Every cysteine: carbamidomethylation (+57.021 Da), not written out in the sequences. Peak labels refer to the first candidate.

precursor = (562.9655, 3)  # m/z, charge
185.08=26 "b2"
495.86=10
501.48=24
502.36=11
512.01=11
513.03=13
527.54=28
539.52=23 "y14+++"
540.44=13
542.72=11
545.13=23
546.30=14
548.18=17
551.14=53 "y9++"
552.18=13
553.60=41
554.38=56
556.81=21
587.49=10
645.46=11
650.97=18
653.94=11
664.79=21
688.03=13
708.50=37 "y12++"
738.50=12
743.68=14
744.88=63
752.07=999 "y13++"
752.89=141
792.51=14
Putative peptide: AISDQAYEIALSHIR - 0.90
Modified residues: none; Elemental formula: C74H119N21O24; Backbone bonds with an ion: 4 of 14; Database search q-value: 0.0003; Protein: AAA+ ATPase domain-containing protein (KP509_03G093200, A0A8T2V221); Residues: 633-647; Organism: Ceratopteris richardii; Observed mass: 1685.875 Da; Residues the ladder does not order: D4-A6, Y7-R15

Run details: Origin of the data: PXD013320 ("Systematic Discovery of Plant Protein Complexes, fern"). This sample is of Ceratopteris richardii origin. Sample details: run type: fraction series; material: frond extract; extract: native extract, size exclusion chromatography. Enzyme used for proteolysis: trypsin. Data acquired on Orbitrap Fusion. MS2 resolution: low (0.5 m/z tolerance).